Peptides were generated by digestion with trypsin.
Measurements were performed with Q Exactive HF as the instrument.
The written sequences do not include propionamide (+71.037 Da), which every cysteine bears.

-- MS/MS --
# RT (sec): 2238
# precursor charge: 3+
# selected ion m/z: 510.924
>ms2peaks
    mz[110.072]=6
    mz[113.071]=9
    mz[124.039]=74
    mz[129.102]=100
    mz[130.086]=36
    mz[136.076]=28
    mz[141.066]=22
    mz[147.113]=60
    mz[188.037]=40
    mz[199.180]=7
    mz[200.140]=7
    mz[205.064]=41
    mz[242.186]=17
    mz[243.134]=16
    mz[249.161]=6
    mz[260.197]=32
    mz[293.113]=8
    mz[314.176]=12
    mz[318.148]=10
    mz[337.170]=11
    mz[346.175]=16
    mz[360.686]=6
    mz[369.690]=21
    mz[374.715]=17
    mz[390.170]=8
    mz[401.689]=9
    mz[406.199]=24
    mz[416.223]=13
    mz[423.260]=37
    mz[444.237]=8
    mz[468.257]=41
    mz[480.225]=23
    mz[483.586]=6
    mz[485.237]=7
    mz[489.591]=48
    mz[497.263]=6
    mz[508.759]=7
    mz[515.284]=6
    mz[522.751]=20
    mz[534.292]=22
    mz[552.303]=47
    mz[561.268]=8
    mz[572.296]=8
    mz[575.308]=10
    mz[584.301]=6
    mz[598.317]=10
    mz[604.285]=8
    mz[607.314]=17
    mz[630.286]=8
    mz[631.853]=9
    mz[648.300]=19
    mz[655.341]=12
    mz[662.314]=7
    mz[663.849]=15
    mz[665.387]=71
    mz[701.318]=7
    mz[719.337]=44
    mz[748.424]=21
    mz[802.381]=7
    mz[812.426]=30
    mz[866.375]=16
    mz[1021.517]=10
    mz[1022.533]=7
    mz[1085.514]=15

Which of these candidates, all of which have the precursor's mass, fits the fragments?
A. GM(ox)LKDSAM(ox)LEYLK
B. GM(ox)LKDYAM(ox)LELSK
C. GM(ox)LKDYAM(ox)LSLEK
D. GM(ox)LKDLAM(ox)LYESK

A = GM(ox)LKDSAM(ox)LEYLK.

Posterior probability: 0.99
Annotation:
129.102 → y1-H2O
130.086 → y1-NH3
136.076 → Y immonium
141.066 → b2-CH4SO
147.113 → y1
205.064 → b2
242.186 → y2-H2O
243.134 → internal-LE
260.197 → y2
293.113 → internal-EY
318.148 → b3
390.170 → internal-M(ox)LE
406.199 → internal-LEY
423.260 → y3
489.591 → precursor-CH4SO+++
534.292 → y4-H2O
552.303 → y4
561.268 → b5
575.308 → y10-CH4SO++
584.301 → b6-CH4SO
607.314 → y10++
630.286 → b6-H2O
631.853 → y11-CH4SO++
648.300 → b6
655.341 → y11-NH3++
663.849 → y11++
665.387 → y5
719.337 → b7
748.424 → y6-CH4SO
802.381 → b8-CH4SO
812.426 → y6
866.375 → b8
1021.517 → y9-CH4SO
1085.514 → y9